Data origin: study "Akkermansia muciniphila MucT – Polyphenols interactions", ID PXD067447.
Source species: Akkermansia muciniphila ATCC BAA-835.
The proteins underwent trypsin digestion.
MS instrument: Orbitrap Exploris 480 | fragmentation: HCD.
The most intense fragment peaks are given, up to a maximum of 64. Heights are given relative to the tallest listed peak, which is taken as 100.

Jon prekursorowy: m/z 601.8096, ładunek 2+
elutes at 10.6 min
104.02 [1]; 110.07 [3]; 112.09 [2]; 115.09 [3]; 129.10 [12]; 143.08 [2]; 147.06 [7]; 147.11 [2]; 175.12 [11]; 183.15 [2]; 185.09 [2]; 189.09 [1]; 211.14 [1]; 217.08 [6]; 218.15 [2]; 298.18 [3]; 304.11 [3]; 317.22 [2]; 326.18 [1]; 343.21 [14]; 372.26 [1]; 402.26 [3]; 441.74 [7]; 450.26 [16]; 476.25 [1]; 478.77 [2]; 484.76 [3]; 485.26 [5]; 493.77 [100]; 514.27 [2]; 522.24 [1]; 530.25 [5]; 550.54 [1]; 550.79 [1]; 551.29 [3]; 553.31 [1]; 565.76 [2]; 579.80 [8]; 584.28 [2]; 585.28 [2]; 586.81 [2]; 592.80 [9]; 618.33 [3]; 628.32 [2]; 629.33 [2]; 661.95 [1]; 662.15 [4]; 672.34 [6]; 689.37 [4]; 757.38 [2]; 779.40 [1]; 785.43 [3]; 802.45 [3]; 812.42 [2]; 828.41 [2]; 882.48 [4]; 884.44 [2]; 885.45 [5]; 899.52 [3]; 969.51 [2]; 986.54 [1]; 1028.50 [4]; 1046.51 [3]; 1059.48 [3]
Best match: TDSPLASEARR [almost certain]
Calculated monoisotopic mass: 1201.6051 Da | Precursor mass error: -0.4 ppm | Bonds covered: 8 of 10 | Protein match: Ferredoxin (Amuc_1611, B2ULY7) | Measured neutral mass: 1201.605 Da | Stretches of unproven order: S7-E8, A9-R10
Peaks accounted for: R-NH3 immonium 112.09 | y1 175.12 | internal PL-CO 183.15 | internal SP 185.09 | a2 189.09 | internal PL 211.14 | b2 217.08 | internal SPL 298.18 | b3 304.11 | y3 402.26 | y8-NH3^2+ 441.74 | y8^2+ 450.26 | y9-H2O^2+ 484.76 | y9-NH3^2+ 485.26 | y9^2+ 493.77 | y4-NH3 514.27 | y10^2+ 551.29 | precursor-H2O^2+ 592.80 | y5 618.33 | y6-NH3 672.34 | y6 689.37 | y7-NH3 785.43 | y7 802.45 | y8-NH3 882.48 | y9-NH3 969.51 | y9 986.54 | b10 1028.50